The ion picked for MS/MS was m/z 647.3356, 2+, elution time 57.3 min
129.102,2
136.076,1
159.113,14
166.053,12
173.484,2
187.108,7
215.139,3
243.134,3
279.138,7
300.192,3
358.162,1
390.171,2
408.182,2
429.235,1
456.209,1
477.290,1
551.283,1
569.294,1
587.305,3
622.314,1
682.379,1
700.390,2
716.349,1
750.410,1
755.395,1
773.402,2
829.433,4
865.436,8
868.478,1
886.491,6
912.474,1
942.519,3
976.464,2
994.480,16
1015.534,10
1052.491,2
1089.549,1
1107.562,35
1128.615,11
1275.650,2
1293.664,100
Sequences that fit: {"SVIEDKTIELM[Oxidation]": "almost certain"}
Molecular formula: C55H96N12O21S; Theoretical neutral mass: 1292.6534 Da; Error: +2.5 ppm; Intensity explained: 89%; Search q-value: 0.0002; Order taken from the database: S1-V2
Peak annotations: 159.113 a2+, 166.053 y1+, 187.108 b2+, 215.139 y2-CH4SO+, 243.134 IE internal, 279.138 y2+, 300.192 b3+, 358.162 IED internal, 390.171 y3-H2O+, 408.182 y3+, 429.235 b4+, 622.314 y5+, 750.410 y6+, 755.395 b7-H2O+, 773.402 b7+, 865.436 y7+, 868.478 b8-H2O+, 886.491 b8+, 976.464 y8-H2O+, 994.480 y8+, 1015.534 b9+, 1089.549 y9-H2O+, 1107.562 y9+, 1128.615 b10+, 1293.664 parent+

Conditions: Species sampled: Homo sapiens. Conditions of this sample: run type: fraction series; strain: SK-N-MC expressing HLA-A*02:01; material: cells; health: Ewing sarcoma; treatment: untreated; extract: HLA class I peptides (bb7.2 immunoprecipitation); fraction: 4. Prep note: protease digestion skipped. The mass spectrometer used for acquisition was Orbitrap Fusion.